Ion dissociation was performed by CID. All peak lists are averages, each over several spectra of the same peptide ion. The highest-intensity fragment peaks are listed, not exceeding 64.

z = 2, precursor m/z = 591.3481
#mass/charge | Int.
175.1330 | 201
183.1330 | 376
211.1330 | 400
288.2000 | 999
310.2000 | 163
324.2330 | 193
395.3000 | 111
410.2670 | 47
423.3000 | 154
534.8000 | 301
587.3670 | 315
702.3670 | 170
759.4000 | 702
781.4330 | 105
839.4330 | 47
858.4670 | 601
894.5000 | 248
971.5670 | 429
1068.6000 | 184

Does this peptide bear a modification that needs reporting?
No.

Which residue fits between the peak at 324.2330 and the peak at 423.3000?
A residue mass of 99.0684, that of valine (V), matches the observed gap of 99.0670.

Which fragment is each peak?
288.2000 -> y2 +LR | 587.3670 -> y5 +AID | 702.3670 -> y6 +D | 759.4000 -> y7 +G | 858.4670 -> y8 +V | 971.5670 -> y9 +L | 1068.6000 -> y10 +P | 534.8000 -> y10(2+) | 324.2330 -> b3 +LPL | 423.3000 -> b4 +V | 894.5000 -> b9 | 395.3000 -> a4

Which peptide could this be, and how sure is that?
LPLVGDAIDLR 99%

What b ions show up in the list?
b3, b4 and b9.